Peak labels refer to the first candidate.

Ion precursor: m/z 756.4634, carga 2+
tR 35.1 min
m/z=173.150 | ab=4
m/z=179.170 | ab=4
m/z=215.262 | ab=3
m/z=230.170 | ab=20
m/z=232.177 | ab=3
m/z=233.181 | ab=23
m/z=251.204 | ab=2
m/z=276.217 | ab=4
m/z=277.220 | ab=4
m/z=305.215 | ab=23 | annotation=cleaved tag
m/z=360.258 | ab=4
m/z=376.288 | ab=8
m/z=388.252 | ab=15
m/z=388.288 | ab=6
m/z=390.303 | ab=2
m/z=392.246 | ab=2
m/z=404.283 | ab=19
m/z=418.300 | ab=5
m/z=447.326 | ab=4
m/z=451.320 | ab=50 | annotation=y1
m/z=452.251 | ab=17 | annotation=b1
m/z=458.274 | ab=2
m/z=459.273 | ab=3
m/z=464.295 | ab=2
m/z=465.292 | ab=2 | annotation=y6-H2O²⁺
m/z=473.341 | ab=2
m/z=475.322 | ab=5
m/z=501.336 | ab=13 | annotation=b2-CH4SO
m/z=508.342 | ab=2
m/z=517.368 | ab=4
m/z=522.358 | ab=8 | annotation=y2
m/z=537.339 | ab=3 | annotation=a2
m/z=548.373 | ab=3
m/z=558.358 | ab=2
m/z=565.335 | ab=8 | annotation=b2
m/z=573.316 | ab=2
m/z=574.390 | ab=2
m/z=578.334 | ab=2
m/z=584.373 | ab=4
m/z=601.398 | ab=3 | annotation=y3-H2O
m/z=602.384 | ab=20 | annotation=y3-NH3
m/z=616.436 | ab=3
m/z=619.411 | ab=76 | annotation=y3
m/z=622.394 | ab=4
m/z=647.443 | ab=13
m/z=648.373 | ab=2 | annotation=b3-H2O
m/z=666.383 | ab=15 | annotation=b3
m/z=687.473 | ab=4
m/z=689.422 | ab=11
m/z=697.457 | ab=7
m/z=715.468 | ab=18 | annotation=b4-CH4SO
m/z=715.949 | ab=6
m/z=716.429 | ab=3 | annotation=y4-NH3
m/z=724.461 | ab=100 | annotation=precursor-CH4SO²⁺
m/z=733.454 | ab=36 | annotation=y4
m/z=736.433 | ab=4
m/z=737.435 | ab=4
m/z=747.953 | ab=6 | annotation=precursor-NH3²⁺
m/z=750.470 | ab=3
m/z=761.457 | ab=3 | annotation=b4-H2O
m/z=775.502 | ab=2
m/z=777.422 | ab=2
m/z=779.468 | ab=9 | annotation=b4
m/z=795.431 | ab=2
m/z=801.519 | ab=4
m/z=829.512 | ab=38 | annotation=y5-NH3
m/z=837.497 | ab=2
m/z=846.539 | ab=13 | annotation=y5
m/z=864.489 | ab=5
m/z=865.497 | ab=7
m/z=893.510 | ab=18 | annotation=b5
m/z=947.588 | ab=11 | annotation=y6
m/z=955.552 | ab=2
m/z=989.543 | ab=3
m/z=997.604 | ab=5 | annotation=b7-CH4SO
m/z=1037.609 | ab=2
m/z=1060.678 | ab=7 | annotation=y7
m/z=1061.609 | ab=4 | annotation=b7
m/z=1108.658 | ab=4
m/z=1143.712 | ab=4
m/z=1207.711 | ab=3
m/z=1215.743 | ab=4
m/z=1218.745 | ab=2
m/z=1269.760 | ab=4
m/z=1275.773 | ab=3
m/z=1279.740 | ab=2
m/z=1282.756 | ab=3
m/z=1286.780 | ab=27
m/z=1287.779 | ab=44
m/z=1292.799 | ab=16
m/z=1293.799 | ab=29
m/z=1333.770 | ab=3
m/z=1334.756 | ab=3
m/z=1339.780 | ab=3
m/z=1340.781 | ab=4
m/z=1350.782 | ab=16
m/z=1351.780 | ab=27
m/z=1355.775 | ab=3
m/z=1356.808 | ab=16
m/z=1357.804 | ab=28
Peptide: [TMTpro]-M[Oxidation]LTINPAK[TMTpro]
Probability correct: 0.99
Modifications: a TMTpro tag on the N-terminus, oxidation on M1 and a TMTpro tag on K8 | Elemental formula: C55[13C]14H120N12[15N]4O18S | Calculated monoisotopic mass: 1510.9038 Da | Intensity explained: 50% | Bonds covered: 7 of 7 | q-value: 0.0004 | Order not fixed by the main ion series: none

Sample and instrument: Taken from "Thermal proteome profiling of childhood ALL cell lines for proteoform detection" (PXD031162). Organism of origin: Homo sapiens. The peptides come from proteins digested with trypsin. Spectra from Q Exactive HF, fragmentation method HCD.